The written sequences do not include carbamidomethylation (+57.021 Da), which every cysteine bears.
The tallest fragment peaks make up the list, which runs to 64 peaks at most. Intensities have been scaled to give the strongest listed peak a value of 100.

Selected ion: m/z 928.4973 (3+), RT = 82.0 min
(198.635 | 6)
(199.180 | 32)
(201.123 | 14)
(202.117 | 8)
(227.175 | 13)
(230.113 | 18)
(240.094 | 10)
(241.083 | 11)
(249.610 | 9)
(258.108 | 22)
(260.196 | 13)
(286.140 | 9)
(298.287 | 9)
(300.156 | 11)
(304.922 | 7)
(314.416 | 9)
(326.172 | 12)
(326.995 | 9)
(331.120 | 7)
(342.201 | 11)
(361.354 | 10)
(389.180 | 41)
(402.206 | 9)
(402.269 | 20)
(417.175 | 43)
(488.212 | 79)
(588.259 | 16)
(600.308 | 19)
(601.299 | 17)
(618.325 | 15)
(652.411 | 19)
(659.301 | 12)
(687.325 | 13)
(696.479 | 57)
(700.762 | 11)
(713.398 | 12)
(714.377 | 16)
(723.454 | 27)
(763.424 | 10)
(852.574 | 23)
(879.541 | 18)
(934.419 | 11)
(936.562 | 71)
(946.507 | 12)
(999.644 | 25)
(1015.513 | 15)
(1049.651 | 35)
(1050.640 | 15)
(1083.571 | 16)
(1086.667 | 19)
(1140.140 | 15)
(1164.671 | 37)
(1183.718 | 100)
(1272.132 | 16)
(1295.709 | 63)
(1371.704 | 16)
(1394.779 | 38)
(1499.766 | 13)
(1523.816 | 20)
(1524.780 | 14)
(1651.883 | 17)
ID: QTGFALLASGSVQEVMDIGGVAHLAAIK
Reliability: 0.99
Modified residues: none | Elemental formula: C123H203N33O38S | Mass error: +0.5 ppm | Share of listed intensity explained: 58% | Backbone bonds with an ion: 16 of 27 | Species: Pseudoramibacter alactolyticus | Residues whose order the peaks leave open: Q1-T2, G3-A5, L7-G10, S11-V12, G20-V21, H23-L24, I27-K28
Assignments:
ion	m/z
int LL-28	199.180
a(2)	202.117
int LL	227.175
b(2)	230.113
int QE	258.108
y(2)	260.196
int DIG	286.140
y(4)	402.269
b(4)-17	417.175
b(5)-17	488.212
b(6)-18	600.308
b(6)-17	601.299
b(6)	618.325
y(6)	652.411
b(7)-18	713.398
b(7)-17	714.377
y(7)	723.454
y(9)	879.541
y(10)	936.562
b(10)	946.507
b(11)-18	1015.513
y(11)	1049.651
y(22)^2	1083.571
y(23)^2	1140.140
y(12)	1164.671
y(13)	1295.709
b(14)-18	1371.704
y(14)	1394.779
y(15)	1523.816
y(16)	1651.883

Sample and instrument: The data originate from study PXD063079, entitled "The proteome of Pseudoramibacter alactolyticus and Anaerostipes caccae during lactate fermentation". Species in the dataset: Anaerostipes caccae and Pseudoramibacter alactolyticus. Digest: trypsin. Acquisition: HCD on Q Exactive.